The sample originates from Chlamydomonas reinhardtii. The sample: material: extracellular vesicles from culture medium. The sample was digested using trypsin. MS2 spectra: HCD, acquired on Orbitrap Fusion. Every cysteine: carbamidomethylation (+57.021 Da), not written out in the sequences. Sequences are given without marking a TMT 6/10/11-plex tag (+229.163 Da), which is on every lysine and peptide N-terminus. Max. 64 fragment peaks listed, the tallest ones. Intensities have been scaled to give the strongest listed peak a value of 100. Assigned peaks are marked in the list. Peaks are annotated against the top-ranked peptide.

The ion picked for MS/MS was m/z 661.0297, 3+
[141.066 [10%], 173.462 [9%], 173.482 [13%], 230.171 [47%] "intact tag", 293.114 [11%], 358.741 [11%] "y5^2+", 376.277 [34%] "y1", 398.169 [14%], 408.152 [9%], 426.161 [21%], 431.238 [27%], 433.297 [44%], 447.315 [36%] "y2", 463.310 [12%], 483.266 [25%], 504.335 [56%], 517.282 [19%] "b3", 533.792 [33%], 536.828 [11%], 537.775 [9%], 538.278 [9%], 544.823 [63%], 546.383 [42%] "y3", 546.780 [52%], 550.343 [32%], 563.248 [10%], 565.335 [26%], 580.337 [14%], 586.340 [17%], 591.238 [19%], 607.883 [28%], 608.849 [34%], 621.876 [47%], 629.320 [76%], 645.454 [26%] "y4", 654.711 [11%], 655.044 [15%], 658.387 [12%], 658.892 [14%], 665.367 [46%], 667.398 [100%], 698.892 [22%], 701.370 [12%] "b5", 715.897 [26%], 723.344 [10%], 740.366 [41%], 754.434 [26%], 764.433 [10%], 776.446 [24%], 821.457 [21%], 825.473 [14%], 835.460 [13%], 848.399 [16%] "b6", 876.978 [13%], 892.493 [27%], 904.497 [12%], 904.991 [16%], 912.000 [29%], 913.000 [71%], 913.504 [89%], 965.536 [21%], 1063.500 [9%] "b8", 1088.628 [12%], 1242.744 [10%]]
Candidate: ESAPSM[Oxidation]SQTTAVVAK
Conf.: strong, 90%
Elemental formula: C78[13C]8H147N19[15N]2O29S | Calculated mass: 1980.0603 Da | Mass error: +3.5 ppm | Intensity explained: 15% | Bonds covered: 9 of 14 | Protein's organism: Chlamydomonas reinhardtii | Neutral mass: 1980.067 Da | Order not fixed by the main ion series: E1-A3, P4-S5, S7-Q8